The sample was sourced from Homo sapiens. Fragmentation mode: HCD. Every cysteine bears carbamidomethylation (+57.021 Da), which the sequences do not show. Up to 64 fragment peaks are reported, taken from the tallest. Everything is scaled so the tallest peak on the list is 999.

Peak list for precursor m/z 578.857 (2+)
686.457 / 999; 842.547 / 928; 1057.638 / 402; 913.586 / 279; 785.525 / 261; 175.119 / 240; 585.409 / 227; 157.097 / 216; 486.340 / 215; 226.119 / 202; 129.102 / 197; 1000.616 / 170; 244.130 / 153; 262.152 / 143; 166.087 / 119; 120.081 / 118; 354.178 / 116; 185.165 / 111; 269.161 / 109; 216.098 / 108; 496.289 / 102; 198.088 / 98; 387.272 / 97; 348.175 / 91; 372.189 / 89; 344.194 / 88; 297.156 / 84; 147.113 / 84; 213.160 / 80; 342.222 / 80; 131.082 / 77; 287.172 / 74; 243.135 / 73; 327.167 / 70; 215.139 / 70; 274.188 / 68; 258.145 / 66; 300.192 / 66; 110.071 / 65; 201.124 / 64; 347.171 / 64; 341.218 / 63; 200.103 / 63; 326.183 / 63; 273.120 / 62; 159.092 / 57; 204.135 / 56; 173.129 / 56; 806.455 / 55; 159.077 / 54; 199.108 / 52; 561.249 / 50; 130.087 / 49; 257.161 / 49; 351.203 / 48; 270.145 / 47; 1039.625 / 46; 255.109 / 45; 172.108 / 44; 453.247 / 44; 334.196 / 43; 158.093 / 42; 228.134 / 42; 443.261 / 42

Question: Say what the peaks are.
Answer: y1 +R 175.119; y2 +V 274.188; y3 +I 387.272; y4 +V 486.340; y5 +V 585.409; y6 +T 686.457; y7 +V 785.525; y8 +G 842.547; y9 +A 913.586; y10 +S 1000.616; y11 +G 1057.638; b2 +VG 157.097; b3 +S 244.130; b5 +AG 372.189; y1-NH3 158.093; y2-NH3 257.161; y11-H2O 1039.625; b3-H2O 226.119; b4-H2O 297.156; b5-H2O 354.178; b6-H2O 453.247; a2 129.102; a5 344.194; internal-SA-CO 131.082; internal-SA 159.077; internal-VT-CO 173.129; internal-VI-CO 185.165; internal-GSA-H2O 198.088; internal-VT 201.124; internal-VI 213.160; internal-GSA 216.098; internal-AGV 228.134; internal-GVT 258.145; internal-GSAG 273.120; internal-VTV 300.192

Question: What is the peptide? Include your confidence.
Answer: VGSAGVTVVIVR
Conf.: firm

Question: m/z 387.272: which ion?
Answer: m/z 387.272 is due to y3, that is, the last 3 residues (IVR), charge 1+.

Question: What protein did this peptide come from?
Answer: Phosphoserine aminotransferase (PSAT1, Q9Y617), residues 202 to 213.

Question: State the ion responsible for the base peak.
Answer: Identity of m/z 686.457: y6 - the last 6 residues (TVVIVR), charge 1+.

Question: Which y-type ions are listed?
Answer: y1, y2, y3, y4, y5, y6, y7, y8, y9, y10 and y11.